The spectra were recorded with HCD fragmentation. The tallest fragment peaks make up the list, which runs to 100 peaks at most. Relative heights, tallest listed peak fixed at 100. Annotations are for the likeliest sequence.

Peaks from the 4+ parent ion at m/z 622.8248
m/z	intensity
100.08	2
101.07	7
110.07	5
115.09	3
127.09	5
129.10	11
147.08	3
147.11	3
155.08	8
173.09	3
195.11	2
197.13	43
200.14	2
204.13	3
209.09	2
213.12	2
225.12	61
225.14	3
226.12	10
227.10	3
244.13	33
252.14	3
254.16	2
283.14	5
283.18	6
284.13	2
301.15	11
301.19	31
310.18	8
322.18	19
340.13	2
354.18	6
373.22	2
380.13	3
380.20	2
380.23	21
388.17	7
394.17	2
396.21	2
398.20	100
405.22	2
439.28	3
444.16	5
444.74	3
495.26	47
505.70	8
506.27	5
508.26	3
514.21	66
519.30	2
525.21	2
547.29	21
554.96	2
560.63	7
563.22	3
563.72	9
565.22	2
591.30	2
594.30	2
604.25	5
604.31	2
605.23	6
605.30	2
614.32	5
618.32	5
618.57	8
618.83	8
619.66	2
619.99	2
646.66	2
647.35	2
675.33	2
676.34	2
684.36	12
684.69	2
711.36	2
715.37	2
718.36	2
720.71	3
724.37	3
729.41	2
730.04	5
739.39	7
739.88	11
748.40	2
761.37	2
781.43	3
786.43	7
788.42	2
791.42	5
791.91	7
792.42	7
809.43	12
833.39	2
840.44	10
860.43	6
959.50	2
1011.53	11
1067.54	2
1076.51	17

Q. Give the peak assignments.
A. 147.11: y1; 204.13: y2; 301.19: y3; 729.41: y7; 786.43: y8; 1011.53: y10; 506.27: y10^2+; 684.36: y14^2+; 748.40: y15^2+; 791.91: y16^2+; 840.44: y17^2+; 560.63: y17^3+; 254.16: b2; 439.28: b4; 809.43: b8; 405.22: b8^2+; 675.33: b14^2+; 739.39: b15^2+; 619.66: b19^3+; 730.04: b22^3+; 129.10: y1-H2O; 283.18: y3-H2O; 618.83: y12-NH3^2+; 739.88: y15-NH3^2+; 791.42: b8-H2O; 396.21: b8-H2O^2+; 444.74: b9-H2O^2+; 781.43: a8; 618.32: parent-H2O^4+; 618.57: parent-NH3^4+; 252.14: int GPP; 283.14: int PQG; 284.13: int PEG; 380.23: int PGKP; 101.07: imm Q; 110.07: imm H; 619.99: b19^3+ M+1; 792.42: y16^2+ M+1

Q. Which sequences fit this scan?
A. RPGKPEGSPSQGGNKPQGPPPHPGK
How sure: 0.99

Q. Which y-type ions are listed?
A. y1, y2, y3, y7, y8, y10, y14, y15, y16 and y17.

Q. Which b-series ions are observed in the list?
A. b2, b4, b8, b14, b15, b19 and b22.

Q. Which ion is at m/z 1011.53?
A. The m/z 1011.53 peak is y10, meaning the last 10 residues (PQGPPPHPGK), charge 1+.

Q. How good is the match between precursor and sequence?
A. The calculated value is m/z 622.8256, and the resulting error is -1.2 ppm.